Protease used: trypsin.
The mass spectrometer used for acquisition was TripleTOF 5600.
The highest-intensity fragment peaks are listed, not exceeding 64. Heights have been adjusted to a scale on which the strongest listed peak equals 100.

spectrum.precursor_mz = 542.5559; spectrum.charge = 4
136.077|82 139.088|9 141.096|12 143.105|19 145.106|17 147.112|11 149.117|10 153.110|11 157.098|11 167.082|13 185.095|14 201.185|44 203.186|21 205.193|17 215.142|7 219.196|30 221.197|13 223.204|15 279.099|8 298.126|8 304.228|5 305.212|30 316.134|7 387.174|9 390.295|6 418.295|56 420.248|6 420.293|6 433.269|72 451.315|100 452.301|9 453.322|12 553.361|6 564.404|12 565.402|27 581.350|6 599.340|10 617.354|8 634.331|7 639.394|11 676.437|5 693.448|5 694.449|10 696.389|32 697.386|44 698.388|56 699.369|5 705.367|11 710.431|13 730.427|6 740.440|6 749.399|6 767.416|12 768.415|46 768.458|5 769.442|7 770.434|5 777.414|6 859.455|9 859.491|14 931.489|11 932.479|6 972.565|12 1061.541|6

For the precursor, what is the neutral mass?
Neutral mass = 4 × (m/z − 1.00728) = 2166.194 Da.

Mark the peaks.
451.32 → y1 +K(+304.21)
639.39 → y3 +ST
710.43 → y4 +A
433.27 → b1 +(+304.21)-Q
617.35 → b3 +PS
730.43 → b4 +I
859.49 → b5 +E
972.57 → b6 +L
767.42 → y12-NH3 2+
859.46 → y14-NH3 2+
599.34 → b3-H2O
316.13 → PSM internal
305.21 → cleaved tag

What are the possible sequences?
(+304.21)-QPSIELPSMAVASTK(+304.21) (99%)

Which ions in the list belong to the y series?
y1, y3 and y4.